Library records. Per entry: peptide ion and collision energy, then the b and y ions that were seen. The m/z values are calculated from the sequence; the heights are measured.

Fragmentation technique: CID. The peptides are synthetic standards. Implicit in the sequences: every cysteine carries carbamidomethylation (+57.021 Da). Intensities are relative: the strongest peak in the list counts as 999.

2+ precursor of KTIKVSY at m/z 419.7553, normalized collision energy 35
182.081|178 [y1] 269.113|214 [y2] 329.218|36 [b6 2+] 343.234|71 [b3] 471.329|71 [b4] 496.277|107 [y4] 570.397|107 [b5] 609.361|357 [y5]
657.429|107 [b6] 710.408|999 [y6]

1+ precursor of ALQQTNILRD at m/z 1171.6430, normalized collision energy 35
403.230|10 [y3] 441.246|10 [b4] 516.314|30 [y4] 542.293|20 [b5] 630.357|30 [y5] 656.336|40 [b6] 731.405|30 [y6] 769.420|130 [b7]
859.463|30 [y7] 882.504|60 [b8] 987.522|50 [y8] 1038.605|999 [b9] 1100.606|20 [y9]

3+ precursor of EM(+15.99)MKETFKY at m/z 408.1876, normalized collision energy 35
182.081|180 [y1] 229.126|30 [y3 2+] 277.085|30 [b2] 279.650|100 [y4 2+] 310.176|440 [y2] 333.135|20 [b5 2+] 344.171|70 [y5 2+] 383.659|30 [b6 2+]
457.245|999 [y3] 473.739|480 [y7 2+] 521.241|90 [b8 2+] 547.256|40 [y8 2+] 558.292|180 [y4] 687.335|160 [y5]

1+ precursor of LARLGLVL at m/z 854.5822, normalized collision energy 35
341.230|120 [b3] 454.314|30 [b4] 511.335|30 [b5] 514.360|20 [y5] 624.419|160 [b6] 670.461|110 [y6] 723.488|490 [b7] 741.498|999 [y7]